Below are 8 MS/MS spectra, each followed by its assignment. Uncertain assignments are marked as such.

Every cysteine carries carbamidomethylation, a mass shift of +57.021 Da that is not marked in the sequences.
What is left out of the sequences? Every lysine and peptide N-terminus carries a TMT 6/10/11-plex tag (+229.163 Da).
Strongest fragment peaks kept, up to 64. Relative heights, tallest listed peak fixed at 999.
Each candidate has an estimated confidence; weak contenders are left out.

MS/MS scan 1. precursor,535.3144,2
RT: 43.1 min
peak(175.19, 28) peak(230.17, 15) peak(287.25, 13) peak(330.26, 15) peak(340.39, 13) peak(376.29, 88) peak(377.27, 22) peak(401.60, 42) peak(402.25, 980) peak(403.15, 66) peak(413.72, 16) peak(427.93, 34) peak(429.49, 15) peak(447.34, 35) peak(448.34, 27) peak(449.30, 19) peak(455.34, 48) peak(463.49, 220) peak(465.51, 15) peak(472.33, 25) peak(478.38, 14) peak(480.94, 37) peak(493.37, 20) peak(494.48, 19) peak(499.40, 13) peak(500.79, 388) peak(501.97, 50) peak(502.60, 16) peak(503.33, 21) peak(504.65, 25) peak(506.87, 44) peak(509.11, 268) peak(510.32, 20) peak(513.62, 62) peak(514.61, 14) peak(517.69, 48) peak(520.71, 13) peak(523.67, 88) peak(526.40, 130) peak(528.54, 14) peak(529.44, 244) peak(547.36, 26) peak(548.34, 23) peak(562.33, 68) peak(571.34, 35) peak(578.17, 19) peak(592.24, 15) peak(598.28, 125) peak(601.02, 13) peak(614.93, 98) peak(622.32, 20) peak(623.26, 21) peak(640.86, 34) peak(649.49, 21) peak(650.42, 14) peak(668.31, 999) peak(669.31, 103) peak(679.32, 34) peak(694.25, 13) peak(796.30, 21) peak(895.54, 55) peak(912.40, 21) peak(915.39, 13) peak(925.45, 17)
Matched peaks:
m/z 175.19: y1 +R
m/z 472.33: y4 +PTV
m/z 571.34: y5 +V
m/z 668.31: y6 +P
m/z 402.25: b2 +GD
m/z 598.28: b4 +PV
m/z 796.30: b6 +PT
m/z 895.54: b7 +V
m/z 455.34: y4-NH3
m/z 526.40: precursor-H2O 2+
m/z 403.15: b2 M+1
m/z 669.31: y6 M+1
Match: GDPVPTVR [80%]

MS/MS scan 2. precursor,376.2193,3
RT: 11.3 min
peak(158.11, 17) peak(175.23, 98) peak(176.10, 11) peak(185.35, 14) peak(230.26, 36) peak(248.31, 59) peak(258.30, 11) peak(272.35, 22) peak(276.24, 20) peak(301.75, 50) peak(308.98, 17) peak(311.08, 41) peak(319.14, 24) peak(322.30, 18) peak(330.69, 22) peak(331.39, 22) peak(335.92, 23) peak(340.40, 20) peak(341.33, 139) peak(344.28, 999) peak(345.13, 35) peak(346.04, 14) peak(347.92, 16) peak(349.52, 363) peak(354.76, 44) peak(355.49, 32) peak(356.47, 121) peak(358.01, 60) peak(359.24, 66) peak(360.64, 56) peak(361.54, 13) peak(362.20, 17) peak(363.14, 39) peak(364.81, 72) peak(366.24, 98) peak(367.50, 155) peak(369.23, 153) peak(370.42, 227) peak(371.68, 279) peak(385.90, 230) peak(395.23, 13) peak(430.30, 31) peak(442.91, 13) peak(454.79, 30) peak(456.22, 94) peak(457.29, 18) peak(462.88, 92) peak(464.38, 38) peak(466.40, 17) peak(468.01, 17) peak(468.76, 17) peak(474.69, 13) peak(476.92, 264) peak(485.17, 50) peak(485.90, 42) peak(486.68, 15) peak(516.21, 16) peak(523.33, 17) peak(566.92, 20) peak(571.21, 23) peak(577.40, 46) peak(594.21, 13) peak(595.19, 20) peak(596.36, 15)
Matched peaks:
m/z 175.23: y1 +R
m/z 369.23: y3 +GH
m/z 476.92: b6 2+
m/z 370.42: precursor-H2O 3+
Match: RPQFGHR [40%]

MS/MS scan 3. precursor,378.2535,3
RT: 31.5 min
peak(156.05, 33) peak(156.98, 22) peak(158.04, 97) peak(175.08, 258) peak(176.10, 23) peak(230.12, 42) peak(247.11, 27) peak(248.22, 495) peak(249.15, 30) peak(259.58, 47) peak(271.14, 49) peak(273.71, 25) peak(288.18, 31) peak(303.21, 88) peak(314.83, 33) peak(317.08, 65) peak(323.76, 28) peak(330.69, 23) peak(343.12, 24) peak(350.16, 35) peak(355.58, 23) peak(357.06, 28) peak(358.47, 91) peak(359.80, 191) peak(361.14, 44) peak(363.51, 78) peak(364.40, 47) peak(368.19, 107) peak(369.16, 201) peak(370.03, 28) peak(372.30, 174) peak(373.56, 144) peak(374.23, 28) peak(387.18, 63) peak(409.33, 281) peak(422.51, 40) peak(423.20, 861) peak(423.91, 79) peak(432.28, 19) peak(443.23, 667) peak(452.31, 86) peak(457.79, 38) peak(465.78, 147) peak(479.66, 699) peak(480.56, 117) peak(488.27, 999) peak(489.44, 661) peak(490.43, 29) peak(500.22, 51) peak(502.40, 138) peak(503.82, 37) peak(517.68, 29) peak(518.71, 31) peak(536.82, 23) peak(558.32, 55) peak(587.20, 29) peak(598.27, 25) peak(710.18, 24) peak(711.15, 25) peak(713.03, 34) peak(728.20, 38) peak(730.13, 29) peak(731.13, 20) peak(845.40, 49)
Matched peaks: no ion series assigned
Match: not identified

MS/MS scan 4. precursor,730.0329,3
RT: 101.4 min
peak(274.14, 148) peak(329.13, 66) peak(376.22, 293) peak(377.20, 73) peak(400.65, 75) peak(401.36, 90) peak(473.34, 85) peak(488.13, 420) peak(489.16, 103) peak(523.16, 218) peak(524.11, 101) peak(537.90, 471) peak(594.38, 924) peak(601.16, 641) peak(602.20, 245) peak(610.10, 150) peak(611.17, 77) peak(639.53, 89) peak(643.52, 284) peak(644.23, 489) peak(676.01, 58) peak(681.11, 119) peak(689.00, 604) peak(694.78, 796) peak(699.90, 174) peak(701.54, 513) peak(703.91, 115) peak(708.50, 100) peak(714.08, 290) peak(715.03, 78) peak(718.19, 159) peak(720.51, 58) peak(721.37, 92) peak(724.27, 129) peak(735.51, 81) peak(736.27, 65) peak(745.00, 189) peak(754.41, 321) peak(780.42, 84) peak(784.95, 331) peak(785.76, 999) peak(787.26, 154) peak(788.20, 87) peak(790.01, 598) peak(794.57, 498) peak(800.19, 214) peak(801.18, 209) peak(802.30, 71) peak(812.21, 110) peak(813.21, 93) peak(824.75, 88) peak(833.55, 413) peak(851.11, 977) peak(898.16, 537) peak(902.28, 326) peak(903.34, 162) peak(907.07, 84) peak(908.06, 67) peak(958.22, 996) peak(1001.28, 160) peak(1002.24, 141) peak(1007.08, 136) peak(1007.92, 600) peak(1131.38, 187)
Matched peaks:
m/z 376.22: y1 +K
m/z 523.16: y2 +F
m/z 812.21: y5 +MAS
m/z 721.37: y11 2+
m/z 639.53: b10 2+
m/z 689.00: b11 2+ +V
m/z 754.41: b12 2+ +M
m/z 790.01: b13 2+ +A
m/z 833.55: b14 2+ +S
m/z 898.16: b15-H2O 2+
m/z 724.27: precursor-H2O 3+
m/z 377.20: y1 M+1
m/z 524.11: y2 M+1
Match: ETADTDTADQVMASFK [85%]
Chemical formula: C87[13C]8H152N20[15N]2O34S
Calculated monoisotopic mass: 2187.0771 Da
Precursor mass error: -0.1 ppm
Bonds covered: 7 of 15
Protein's organism: Mus musculus

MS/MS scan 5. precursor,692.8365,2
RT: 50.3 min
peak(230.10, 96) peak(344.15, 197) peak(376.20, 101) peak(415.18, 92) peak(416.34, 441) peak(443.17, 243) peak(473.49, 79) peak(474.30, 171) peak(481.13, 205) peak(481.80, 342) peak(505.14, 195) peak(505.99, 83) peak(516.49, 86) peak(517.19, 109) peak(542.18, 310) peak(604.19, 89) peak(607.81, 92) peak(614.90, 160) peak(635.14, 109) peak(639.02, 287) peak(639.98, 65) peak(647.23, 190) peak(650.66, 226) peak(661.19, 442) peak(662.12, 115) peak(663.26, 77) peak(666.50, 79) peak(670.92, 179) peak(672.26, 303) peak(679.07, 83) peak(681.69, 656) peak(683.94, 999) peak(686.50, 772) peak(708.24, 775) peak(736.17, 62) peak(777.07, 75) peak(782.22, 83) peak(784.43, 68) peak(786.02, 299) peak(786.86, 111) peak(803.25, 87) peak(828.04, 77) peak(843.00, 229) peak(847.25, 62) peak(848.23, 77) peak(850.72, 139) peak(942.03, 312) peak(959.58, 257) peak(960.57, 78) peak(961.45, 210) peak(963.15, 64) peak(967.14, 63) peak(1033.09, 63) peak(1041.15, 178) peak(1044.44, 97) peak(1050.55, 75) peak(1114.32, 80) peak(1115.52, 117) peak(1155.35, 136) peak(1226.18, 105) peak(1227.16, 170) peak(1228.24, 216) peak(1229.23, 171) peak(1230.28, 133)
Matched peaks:
m/z 843.00: y6
m/z 942.03: y7 +V
m/z 1041.15: y8 +V
m/z 344.15: b1 +N
m/z 443.17: b2 +V
m/z 542.18: b3 +V
m/z 803.25: b5 +FN
m/z 963.15: b6 +C
m/z 1050.55: b7 +S
m/z 679.07: y5-NH3
m/z 672.26: b4-NH3
m/z 1033.09: b7-NH3
m/z 415.18: a2
m/z 683.94: precursor-H2O 2+
Match: NVVFNCSCR [75%]

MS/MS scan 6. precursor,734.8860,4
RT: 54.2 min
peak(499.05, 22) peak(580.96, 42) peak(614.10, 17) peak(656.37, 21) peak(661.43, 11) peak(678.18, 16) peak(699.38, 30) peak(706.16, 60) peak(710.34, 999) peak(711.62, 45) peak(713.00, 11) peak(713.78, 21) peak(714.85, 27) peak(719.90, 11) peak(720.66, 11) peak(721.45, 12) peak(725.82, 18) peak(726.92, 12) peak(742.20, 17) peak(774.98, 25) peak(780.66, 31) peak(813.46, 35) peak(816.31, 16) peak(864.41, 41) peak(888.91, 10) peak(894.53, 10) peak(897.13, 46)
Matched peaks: no ion series assigned
Match: none found

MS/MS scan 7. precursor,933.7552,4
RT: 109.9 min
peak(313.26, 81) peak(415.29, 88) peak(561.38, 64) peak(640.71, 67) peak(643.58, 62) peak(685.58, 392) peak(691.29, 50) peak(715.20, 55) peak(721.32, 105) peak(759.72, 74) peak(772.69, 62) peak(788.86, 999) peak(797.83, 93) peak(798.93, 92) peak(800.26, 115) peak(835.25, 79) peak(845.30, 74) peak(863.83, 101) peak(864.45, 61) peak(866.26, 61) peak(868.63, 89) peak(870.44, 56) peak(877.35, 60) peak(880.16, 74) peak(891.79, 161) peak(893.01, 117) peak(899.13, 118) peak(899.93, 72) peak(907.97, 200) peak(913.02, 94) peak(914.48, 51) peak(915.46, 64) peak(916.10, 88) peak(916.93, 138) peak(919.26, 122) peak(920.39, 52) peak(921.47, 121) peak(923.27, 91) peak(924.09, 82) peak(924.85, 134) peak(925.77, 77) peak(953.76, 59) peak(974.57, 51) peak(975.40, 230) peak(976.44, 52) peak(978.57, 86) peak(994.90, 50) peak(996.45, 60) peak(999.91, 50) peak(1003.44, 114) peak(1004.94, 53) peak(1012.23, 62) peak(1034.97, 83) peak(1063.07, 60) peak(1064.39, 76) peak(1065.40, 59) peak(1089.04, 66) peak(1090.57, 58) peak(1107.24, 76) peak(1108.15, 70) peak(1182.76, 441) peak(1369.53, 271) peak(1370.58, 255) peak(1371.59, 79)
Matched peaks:
m/z 415.29: y7 2+
m/z 1369.53: y12
m/z 685.58: y12 2+
m/z 915.46: b6
m/z 788.86: b12 2+
m/z 975.40: b15 2+ +CLV
m/z 1003.44: b16 2+ +G
m/z 1370.58: y12 M+1
Match: ADLWSIGTVIYQCLVGKPPFQANSPQDLR [40%]

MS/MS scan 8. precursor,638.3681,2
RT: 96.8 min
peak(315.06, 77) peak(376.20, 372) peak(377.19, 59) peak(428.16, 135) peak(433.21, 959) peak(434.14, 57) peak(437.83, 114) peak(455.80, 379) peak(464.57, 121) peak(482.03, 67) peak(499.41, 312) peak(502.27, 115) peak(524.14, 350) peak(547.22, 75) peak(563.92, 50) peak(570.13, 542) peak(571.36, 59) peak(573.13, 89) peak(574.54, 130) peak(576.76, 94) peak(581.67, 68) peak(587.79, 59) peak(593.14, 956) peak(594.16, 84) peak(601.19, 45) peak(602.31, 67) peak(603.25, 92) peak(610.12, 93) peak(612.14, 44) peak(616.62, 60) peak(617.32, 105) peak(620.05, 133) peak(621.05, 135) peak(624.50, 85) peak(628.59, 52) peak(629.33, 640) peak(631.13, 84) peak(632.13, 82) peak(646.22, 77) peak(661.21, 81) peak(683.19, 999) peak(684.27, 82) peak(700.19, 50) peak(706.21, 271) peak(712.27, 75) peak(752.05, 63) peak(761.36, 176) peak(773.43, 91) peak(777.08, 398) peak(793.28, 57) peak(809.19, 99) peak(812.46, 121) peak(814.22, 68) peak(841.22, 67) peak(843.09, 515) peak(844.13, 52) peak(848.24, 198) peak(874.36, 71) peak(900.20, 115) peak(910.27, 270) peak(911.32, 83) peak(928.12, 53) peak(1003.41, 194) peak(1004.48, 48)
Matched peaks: no ion series assigned
Match: no confident match

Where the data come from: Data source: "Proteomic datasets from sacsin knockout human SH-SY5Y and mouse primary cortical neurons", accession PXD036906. Origin (species): Mus musculus. The sample was digested using trypsin. Fragmentation by CID. Expect fragment mass errors of up to 0.5 m/z.